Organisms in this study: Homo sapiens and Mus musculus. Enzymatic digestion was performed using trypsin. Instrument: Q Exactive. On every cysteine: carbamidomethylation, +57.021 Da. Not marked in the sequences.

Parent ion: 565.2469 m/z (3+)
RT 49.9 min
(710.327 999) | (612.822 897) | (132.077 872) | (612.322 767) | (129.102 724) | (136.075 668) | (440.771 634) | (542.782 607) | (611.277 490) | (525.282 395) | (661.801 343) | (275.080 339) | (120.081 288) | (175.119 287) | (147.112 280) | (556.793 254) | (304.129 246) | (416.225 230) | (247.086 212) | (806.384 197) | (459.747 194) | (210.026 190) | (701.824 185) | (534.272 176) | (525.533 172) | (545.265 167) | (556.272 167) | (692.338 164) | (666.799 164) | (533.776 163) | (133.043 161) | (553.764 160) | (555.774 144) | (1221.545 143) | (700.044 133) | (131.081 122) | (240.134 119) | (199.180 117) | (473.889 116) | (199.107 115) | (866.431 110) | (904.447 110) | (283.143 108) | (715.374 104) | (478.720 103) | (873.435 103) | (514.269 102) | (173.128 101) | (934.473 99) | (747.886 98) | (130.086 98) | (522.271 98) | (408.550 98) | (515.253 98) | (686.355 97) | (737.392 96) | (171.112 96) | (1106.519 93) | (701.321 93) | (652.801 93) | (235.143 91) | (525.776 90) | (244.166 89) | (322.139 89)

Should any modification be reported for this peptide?
Yes, it has deamidation on N5.

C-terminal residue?
Arginine [R].

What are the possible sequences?
NCPTN(deam)GDKNFESGPR (prob. 0.99)

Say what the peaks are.
y1: 175.119
y4: 416.225
y5: 545.265
y6: 692.338
y7: 806.384
y8: 934.473
y10: 1106.519
y10^2+: 553.764
y11: 1221.545
y11^2+: 611.277
y12^2+: 661.801
y13^2+: 710.327
y13^3+: 473.889
b2: 275.080
y12-H2O^2+: 652.801
y13-H2O^2+: 701.321
a2: 247.086
imm. F: 120.081
imm. C(cam): 133.043